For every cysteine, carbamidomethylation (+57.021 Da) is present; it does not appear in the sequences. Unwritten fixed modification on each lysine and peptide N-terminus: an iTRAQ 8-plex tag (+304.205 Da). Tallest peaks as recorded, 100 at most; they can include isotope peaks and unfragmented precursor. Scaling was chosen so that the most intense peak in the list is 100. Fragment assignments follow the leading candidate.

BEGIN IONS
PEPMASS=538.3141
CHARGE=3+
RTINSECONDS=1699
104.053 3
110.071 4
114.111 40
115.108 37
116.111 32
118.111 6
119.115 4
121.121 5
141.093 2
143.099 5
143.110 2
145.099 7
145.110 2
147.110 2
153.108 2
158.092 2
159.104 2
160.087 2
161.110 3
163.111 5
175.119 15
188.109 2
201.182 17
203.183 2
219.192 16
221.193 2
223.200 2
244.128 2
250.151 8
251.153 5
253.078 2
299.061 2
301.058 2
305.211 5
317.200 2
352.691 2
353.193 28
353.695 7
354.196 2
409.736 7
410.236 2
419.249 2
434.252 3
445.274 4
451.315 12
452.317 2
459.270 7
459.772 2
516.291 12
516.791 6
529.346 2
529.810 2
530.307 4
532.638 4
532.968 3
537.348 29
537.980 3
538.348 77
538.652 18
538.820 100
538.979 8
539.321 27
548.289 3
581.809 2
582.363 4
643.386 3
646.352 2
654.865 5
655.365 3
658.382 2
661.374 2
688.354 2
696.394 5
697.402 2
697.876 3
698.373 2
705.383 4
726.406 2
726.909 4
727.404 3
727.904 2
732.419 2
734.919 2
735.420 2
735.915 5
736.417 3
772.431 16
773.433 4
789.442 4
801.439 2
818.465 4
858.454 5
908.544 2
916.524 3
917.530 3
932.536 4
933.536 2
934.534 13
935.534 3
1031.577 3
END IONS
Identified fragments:
  451.315 y1 +K
  582.363 y2 +M
  696.394 y3 +N
  908.544 y5 +LV
  705.383 b3 +RED
  353.193 b3++
  818.465 b4 +L
  409.736 b4++
  459.270 b5++ +V
  1031.577 b6 +N
  516.291 b6++
  581.809 b7++ +M
  688.354 b3-NH3
  801.439 b4-NH3
  532.638 precursor-NH3+++
  104.053 M immonium
  305.211 whole tag
  114.111 tag reporter
  115.108 tag reporter
  116.111 tag reporter
  118.111 tag reporter
  119.115 tag reporter
  121.121 tag reporter
  353.695 b3++ isotope
  354.196 b3++ 2nd isotope
  410.236 b4++ isotope
  452.317 y1 isotope
  459.772 b5++ isotope
  516.791 b6++ isotope
  532.968 precursor-NH3+++ isotope
  697.402 y3 isotope
Best hit: REDLVNMK
Certainty: 0.99
Modifications: only the fixed ones | Monoisotopic mass: 1611.9228 Da | Intensity explained: 34% | Cleavages seen: 5 of 7 | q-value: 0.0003 | Neutral mass: 1611.920 Da | Residues the ladder does not order: R1-D3

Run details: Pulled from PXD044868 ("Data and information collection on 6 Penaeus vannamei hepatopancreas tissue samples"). This one is from Penaeus vannamei. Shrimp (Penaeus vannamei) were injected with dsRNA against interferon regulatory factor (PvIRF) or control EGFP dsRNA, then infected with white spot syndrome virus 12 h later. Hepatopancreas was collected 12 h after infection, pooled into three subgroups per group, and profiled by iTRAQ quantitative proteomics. Protein cleavage by trypsin. The instrument used was Q Exactive HF.